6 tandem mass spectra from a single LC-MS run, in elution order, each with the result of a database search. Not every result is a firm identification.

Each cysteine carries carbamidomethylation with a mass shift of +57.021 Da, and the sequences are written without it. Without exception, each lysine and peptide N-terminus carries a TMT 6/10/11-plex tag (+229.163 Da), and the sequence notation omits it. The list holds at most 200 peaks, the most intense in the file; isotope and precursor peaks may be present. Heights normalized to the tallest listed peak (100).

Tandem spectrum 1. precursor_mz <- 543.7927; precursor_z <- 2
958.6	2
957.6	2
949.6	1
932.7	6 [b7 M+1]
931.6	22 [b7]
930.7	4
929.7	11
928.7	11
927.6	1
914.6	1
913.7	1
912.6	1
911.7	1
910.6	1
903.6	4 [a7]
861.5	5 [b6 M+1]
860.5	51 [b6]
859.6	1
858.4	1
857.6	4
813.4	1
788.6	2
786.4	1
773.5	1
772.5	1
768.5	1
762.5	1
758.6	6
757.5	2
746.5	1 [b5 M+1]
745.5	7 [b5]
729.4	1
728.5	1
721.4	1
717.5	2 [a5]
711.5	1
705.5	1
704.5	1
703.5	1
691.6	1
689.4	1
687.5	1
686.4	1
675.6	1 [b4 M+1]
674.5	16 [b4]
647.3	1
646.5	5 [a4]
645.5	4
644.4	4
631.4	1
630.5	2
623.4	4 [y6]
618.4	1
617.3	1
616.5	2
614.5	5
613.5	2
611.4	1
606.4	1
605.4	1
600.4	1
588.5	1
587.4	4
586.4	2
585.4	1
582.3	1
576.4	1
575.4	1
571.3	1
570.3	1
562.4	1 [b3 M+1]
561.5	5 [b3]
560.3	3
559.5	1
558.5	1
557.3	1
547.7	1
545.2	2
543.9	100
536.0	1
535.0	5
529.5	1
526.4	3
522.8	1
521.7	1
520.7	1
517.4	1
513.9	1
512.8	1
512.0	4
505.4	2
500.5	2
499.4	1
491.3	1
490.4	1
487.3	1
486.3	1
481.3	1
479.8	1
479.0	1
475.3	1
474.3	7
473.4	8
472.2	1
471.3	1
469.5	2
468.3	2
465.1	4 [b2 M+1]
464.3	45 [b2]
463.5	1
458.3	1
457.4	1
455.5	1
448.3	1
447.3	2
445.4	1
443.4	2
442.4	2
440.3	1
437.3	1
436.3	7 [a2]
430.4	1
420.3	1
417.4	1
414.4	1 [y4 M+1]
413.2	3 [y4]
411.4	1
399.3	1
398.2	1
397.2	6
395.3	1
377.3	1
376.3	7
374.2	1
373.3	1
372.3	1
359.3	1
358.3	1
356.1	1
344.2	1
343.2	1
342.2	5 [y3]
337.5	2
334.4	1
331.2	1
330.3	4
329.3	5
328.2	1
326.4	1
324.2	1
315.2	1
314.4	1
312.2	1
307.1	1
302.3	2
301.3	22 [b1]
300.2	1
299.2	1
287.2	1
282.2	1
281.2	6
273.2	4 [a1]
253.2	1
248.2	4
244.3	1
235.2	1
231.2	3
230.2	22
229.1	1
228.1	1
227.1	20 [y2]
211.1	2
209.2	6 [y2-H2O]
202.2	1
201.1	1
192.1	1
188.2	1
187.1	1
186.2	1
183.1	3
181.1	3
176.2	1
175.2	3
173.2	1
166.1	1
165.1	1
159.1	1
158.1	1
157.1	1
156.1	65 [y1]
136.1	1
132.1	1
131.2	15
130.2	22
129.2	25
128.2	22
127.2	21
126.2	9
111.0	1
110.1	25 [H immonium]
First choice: AYPLADAH
Conf.: very high
Next best: none
Theoretical neutral mass: 1085.5708 Da | Taxon: Homo sapiens | Order not fixed by the main ion series: none

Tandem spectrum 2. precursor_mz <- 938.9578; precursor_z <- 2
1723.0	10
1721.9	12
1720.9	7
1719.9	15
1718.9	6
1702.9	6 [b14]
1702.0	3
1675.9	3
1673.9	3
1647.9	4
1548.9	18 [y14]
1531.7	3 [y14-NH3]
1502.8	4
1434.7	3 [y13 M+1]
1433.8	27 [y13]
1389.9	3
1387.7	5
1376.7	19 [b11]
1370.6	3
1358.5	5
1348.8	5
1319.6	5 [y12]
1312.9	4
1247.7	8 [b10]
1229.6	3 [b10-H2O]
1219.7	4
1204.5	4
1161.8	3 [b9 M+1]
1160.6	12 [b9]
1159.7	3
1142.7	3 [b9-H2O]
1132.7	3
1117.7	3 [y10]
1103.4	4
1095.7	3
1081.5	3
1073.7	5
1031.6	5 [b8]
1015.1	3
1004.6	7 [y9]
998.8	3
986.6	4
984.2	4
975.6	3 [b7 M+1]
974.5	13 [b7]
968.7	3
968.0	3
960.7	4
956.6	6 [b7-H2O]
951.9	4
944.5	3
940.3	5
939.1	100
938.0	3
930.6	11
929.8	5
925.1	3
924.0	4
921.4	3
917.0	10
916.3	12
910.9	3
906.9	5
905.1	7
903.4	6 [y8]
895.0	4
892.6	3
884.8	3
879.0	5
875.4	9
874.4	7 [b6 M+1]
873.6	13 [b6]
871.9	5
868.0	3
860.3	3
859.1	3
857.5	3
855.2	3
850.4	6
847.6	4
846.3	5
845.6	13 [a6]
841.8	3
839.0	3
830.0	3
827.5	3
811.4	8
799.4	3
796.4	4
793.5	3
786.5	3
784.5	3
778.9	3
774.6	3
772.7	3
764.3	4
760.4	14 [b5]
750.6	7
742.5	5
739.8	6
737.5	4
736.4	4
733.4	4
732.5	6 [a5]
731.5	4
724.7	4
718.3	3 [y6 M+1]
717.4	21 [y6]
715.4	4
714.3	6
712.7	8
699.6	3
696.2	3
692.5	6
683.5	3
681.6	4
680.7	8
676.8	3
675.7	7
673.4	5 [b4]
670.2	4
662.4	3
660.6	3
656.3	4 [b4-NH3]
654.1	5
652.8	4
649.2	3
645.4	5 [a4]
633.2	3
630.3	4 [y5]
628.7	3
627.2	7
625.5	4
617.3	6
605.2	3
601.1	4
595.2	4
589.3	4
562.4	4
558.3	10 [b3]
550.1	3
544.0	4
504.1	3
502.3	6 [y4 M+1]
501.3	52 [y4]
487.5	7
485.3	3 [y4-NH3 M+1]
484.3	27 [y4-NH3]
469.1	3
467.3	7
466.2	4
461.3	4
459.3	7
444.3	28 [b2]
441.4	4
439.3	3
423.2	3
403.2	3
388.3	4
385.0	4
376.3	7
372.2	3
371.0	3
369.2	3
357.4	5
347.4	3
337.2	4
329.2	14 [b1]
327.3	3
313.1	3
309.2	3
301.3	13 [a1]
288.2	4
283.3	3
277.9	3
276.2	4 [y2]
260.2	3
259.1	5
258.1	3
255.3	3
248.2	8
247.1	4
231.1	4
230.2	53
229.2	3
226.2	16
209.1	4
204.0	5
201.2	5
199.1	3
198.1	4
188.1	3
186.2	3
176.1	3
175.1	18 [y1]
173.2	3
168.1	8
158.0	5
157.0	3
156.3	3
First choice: VDNS[+27.9949]SLTGESEPQTR
Conf.: high
Next best: none
Theoretical neutral mass: 1875.9013 Da | Order not fixed by the main ion series: P12-Q13

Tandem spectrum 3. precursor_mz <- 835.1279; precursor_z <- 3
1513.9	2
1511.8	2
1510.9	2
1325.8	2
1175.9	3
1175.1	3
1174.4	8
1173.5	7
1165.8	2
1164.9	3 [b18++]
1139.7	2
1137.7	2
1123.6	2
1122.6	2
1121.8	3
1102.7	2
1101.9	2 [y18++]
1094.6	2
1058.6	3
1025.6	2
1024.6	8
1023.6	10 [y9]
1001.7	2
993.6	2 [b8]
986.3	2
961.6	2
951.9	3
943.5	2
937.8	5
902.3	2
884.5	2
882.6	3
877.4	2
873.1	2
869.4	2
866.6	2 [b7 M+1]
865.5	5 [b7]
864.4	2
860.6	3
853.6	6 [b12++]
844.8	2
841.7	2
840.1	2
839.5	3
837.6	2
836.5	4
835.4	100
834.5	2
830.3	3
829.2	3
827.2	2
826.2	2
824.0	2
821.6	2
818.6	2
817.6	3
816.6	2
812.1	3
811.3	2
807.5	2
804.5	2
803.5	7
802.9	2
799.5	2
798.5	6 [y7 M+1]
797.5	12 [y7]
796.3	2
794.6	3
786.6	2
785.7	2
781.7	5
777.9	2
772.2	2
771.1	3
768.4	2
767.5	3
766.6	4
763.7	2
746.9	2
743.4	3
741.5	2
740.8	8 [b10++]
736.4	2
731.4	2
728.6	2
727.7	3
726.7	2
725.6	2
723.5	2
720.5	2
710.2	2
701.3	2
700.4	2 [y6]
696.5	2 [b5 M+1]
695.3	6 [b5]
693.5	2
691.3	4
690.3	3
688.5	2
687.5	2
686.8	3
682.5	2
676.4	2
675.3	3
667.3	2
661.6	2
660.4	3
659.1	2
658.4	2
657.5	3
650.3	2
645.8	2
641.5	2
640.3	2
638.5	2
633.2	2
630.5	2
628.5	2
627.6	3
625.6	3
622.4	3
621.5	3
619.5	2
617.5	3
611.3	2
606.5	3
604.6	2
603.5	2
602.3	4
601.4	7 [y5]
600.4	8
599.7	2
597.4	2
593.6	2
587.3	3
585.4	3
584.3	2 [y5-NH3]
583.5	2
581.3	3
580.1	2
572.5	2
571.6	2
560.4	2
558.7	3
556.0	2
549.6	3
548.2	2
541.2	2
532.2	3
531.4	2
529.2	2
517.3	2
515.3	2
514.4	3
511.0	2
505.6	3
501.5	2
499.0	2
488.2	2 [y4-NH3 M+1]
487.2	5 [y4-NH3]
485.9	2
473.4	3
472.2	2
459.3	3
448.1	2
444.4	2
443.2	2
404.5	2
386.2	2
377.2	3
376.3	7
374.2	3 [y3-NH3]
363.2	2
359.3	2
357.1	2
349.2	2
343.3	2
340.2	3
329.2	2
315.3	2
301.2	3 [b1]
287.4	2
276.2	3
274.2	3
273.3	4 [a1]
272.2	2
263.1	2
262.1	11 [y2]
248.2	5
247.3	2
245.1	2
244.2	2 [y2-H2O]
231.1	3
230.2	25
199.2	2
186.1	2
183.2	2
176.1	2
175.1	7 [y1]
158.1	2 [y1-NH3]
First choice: ASGSYAVQEKPEPVPLESR picked at isotope +1
Conf.: very high
Next best: none
Theoretical neutral mass: 2501.3531 Da | Taxon: Homo sapiens | Order not fixed by the main ion series: S2-Y5, A6-V7, E9-K10, P11-E12, P15-E17

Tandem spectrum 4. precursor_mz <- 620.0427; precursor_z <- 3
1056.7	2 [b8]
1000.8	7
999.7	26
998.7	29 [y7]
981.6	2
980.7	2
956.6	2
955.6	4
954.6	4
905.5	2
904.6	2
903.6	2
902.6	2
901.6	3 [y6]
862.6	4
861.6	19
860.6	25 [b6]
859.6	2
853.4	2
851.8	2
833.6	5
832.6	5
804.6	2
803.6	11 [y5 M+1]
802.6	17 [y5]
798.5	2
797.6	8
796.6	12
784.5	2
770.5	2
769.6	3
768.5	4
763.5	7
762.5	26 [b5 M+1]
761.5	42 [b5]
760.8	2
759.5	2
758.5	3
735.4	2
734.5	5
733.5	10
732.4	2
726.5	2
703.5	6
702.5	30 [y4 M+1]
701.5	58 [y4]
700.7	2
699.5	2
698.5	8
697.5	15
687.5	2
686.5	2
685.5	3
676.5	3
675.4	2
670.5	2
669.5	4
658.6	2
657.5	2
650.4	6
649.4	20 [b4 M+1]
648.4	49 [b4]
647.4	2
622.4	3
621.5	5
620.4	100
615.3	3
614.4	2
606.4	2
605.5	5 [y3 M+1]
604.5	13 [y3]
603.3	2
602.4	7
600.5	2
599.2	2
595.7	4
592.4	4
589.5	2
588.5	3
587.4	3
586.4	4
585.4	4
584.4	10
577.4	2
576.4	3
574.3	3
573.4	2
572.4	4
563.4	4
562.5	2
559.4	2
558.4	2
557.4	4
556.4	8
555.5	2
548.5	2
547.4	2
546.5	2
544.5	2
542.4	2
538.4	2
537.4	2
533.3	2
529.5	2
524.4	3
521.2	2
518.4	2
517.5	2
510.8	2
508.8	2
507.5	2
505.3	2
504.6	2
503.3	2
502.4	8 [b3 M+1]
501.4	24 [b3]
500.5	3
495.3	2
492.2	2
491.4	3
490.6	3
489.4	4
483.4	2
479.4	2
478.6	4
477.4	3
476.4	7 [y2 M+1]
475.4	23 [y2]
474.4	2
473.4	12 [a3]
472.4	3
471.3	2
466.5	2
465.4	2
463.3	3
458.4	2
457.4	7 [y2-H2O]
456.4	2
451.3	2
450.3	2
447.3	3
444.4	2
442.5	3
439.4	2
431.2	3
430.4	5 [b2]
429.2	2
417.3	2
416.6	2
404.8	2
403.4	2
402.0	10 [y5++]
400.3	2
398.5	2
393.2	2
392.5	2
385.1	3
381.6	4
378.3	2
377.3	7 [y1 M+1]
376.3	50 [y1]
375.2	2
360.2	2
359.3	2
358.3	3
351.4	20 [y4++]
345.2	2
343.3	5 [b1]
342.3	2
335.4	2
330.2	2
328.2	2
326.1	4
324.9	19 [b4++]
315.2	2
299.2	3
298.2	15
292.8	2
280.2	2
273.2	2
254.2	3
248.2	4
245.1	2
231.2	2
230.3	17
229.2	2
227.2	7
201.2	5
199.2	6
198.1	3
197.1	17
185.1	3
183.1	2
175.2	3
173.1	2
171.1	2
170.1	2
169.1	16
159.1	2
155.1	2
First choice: LSAM[+15.9949]LVPVTPEVK
Conf.: very high
Next best: none
Theoretical neutral mass: 1857.1051 Da | Taxon: Homo sapiens | Order not fixed by the main ion series: none

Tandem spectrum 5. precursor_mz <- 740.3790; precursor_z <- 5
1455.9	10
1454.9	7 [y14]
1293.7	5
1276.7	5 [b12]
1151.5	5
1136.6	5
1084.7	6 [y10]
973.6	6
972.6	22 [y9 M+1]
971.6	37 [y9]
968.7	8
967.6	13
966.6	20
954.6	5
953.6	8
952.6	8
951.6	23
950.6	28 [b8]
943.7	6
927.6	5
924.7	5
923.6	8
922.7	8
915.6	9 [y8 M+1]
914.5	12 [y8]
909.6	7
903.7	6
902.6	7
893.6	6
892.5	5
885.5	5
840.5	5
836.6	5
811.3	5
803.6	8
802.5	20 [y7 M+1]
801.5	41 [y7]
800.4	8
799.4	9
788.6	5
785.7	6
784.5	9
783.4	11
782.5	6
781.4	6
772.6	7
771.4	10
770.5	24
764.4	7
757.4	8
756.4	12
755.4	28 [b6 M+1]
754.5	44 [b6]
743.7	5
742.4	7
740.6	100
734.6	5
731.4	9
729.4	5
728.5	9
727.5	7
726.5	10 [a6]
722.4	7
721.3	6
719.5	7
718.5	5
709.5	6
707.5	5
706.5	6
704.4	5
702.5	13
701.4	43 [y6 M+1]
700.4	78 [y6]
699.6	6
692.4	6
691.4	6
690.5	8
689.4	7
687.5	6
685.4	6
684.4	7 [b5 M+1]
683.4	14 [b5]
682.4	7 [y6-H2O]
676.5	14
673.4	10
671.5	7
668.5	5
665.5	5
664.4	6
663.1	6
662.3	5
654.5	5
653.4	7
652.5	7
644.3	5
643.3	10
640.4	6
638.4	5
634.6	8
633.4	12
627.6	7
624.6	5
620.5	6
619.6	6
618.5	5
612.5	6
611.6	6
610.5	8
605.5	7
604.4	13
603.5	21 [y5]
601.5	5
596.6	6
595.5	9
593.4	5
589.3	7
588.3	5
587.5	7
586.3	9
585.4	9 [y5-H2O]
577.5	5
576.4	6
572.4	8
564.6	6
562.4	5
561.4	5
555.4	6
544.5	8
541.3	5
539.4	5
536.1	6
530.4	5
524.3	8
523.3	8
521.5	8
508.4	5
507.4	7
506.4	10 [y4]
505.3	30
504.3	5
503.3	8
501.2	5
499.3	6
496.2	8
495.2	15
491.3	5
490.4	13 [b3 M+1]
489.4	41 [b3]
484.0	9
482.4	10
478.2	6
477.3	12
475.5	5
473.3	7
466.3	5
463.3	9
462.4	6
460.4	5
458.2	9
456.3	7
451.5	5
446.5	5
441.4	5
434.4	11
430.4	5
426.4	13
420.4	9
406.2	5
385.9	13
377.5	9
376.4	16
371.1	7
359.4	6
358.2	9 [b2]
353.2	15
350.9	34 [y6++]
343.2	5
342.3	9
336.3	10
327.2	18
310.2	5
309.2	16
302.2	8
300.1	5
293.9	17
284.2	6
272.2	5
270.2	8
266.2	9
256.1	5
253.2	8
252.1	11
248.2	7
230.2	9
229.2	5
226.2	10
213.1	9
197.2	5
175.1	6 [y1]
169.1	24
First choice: GAMPPAPVPAGTPAPPGPATMM[+15.9949]PDGTLGLTPPTTER picked at isotope +1
Conf.: low
Next best: GAMPPAPVPAGTPAPPGPATM[+15.9949]MPDGTLGLTPPTTER picked at isotope +1, low
Same sequence; the site is what is uncertain.
Taxon: Homo sapiens

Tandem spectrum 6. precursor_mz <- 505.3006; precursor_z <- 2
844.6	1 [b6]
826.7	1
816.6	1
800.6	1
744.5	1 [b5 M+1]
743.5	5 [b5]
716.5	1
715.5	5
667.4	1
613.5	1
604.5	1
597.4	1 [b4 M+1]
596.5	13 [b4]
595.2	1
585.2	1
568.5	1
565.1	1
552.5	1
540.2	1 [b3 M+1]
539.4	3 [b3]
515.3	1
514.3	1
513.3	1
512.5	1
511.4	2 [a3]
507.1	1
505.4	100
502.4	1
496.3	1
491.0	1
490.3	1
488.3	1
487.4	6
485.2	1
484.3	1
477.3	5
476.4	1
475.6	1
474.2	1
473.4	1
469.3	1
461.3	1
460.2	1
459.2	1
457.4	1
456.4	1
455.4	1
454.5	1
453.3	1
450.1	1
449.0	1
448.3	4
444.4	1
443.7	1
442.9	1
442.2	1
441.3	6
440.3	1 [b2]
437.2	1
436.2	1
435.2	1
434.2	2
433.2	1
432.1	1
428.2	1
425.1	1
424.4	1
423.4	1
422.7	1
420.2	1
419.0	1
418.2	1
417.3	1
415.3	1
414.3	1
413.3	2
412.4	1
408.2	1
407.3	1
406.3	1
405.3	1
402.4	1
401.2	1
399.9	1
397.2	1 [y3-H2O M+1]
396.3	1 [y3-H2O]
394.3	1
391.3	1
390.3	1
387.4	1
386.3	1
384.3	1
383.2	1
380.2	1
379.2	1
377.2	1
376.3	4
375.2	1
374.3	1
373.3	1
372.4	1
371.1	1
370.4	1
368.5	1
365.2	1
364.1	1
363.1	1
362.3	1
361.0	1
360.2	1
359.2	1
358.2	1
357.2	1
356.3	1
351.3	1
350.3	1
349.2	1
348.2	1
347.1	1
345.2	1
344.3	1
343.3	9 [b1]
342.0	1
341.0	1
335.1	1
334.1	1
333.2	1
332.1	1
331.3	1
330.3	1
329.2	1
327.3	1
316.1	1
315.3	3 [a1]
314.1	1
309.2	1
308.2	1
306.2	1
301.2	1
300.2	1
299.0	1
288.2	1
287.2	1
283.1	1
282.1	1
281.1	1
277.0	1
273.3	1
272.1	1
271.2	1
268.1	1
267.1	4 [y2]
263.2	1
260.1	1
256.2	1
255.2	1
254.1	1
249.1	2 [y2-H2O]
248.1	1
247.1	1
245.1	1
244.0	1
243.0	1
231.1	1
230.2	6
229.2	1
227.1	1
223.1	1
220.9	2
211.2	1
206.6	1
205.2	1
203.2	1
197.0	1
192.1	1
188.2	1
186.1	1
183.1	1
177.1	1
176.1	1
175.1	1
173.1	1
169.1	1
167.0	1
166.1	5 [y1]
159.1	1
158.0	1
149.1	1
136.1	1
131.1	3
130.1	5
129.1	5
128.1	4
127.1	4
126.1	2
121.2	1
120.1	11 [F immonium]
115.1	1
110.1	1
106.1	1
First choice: LPVGFTF
Conf.: very high
Next best: none
Theoretical neutral mass: 1008.5847 Da | Taxon: Homo sapiens | Order not fixed by the main ion series: none

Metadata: Sample from Homo sapiens. The proteins had been digested by trypsin. Fragmentation: HCD; instrument: Orbitrap Fusion. Expect fragment mass errors of up to 0.5 m/z.